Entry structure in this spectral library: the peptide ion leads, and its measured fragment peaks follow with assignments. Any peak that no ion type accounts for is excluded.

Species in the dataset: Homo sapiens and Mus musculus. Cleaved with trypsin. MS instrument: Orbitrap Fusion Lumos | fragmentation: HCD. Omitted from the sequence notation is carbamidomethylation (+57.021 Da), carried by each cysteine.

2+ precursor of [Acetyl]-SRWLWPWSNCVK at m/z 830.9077
```text
* 147.11[20] <y1>
* 159.09[5] <immonium W>
* 246.18[13] <y2>
* 284.14[7] <internal WP>
* 286.15[10] <b2>
* 406.21[14] <y3>
* 455.20[8] <b3-NH3>
* 472.23[4] <b3>
* 485.21[6] <internal PWSN>
* 502.24[5] <y4-H2O>
* 520.25[9] <y4>
* 557.32[11] <a4>
* 568.29[6] <b4-NH3>
* 585.31[30] <b4>
* 607.29[15] <y5>
* 645.24[3] <internal PWSNC>
* 743.40[20] <a5>
* 771.39[100] <b5>
* 793.37[5] <y6>
* 822.40[12] <p-NH3++>
* 822.89[19] <p-NH3++ isotope>
* 868.45[5] <b6>
* 873.39[6] <y7-NH3>
* 890.42[61] <y7>
* 1026.53[7] <a7>
* 1054.52[17] <b7>
* 1055.53[21] <b7 isotope>
* 1076.50[16] <y8>
* 1141.56[8] <b8>
* 1255.60[13] <b9>
* 1256.60[13] <b9 isotope>
* 1387.64[5] <a10>
* 1415.63[7] <b10>
* 1486.70[6] <a11>
* 1514.69[9] <b11>
```
Confidence: near certain, 99%

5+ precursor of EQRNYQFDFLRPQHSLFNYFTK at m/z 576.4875
```text
* 147.11[8] <y1>
* 235.11[9] <internal FD-CO>
* 248.16[18] <y2>
* 263.10[9] <internal FD>
* 337.16[20] <b5-H2O++>
* 395.23[11] <y3>
* 396.20[9] <b3-H2O>
* 510.24[100] <b4-H2O>
* 528.25[10] <b4>
* 558.29[10] <y4>
* 599.99[12] <y14+++>
* 600.32[15] <y14+++ isotope>
* 638.33[15] <y15+++>
* 638.66[28] <y15+++ isotope>
* 672.33[19] <y5>
* 673.31[35] <b5-H2O>
* 769.40[6] <y12++>
* 801.36[11] <b6-H2O>
* 819.40[35] <y6>
* 825.94[9] <y13++>
* 826.44[12] <y13++ isotope>
* 899.47[14] <y14++>
* 899.97[18] <y14++ isotope>
* 932.49[17] <y7>
* 948.47[6] <y15-NH3++>
* 956.99[15] <y15++>
* 957.49[23] <y15++ isotope>
* 1019.52[19] <y8>
```
Confidence: near certain, 99%

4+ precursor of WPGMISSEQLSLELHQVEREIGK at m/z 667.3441
```text
* 147.11[4] <y1>
* 159.09[15] <immonium W>
* 173.13[6] <internal IS-CO>
* 199.07[6] <internal SE-H2O>
* 201.12[5] <internal IS>
* 204.13[6] <y2>
* 217.08[5] <internal SE>
* 286.12[5] <internal PGM>
* 317.22[4] <y3>
* 330.17[4] <internal SLE>
* 399.21[6] <internal PGMI>
* 472.20[6] <b4>
* 513.28[7] <y13+++>
* 513.62[8] <y13+++ isotope>
* 548.30[12] <y9++>
* 585.29[12] <b5>
* 604.84[12] <y10++>
* 654.31[4] <b6-H2O>
* 660.35[5] <y11-H2O++>
* 669.36[21] <y11++>
* 669.86[21] <y11++ isotope>
* 672.32[9] <b6>
* 725.90[31] <y12++>
* 731.40[4] <y6>
* 741.34[12] <b7-H2O>
* 759.35[9] <b7>
* 760.42[5] <y13-H2O++>
* 760.91[8] <y13-NH3++>
* 769.42[95] <y13++>
* 769.92[100] <y13++ isotope>
* 817.46[4] <y14-NH3++>
* 825.96[44] <y14++>
* 826.46[51] <y14++ isotope>
* 830.47[7] <y7>
* 881.48[14] <y15-NH3++>
* 881.98[17] <y15-NH3++ isotope>
* 888.39[20] <b8>
* 889.99[13] <y15++>
* 890.49[17] <y15++ isotope>
* 958.53[8] <y8>
* 998.03[4] <y17++>
* 998.53[8] <y17++ isotope>
* 999.43[8] <b9-NH3>
* 1016.45[26] <b9>
* 1041.55[7] <y18++>
* 1042.05[13] <y18++ isotope>
* 1095.59[7] <y9>
```
Confidence: near certain, 98%